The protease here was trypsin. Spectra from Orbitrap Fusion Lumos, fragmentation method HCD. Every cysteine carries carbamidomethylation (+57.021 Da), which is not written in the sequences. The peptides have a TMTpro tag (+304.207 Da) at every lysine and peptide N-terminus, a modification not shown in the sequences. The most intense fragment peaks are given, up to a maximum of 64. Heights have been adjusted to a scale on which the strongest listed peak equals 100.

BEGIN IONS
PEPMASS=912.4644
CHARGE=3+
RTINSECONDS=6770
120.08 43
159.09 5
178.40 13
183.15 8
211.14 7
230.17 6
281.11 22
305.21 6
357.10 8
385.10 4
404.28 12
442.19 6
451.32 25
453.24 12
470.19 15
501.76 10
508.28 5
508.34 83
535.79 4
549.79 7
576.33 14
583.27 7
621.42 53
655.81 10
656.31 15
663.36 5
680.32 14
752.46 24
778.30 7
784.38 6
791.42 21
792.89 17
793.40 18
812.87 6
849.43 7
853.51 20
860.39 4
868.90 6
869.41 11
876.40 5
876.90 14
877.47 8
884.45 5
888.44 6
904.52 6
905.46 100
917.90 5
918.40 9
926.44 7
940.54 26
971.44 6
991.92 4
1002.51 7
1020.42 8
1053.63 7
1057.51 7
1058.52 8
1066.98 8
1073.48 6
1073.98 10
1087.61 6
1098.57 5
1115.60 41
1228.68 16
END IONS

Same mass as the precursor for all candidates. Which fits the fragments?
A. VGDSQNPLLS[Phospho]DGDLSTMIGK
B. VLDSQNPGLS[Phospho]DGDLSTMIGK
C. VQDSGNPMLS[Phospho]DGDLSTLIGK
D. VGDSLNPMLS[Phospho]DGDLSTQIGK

Answer: A

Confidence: very high, 99%
Peak identities:
183.15	int PL-CO
211.14	int PL
305.21	cleaved tag
404.28	b1
451.32	y1
508.34	y2
576.33	b3
621.42	y3
663.36	b4
752.46	y4
791.42	b5
853.51	y5
877.47	a6
888.44	b6-NH3
905.46	b6
940.54	y6
1002.51	b7
1053.63	y7
1087.61	a8
1098.57	b8-NH3
1115.60	b8
1228.68	b9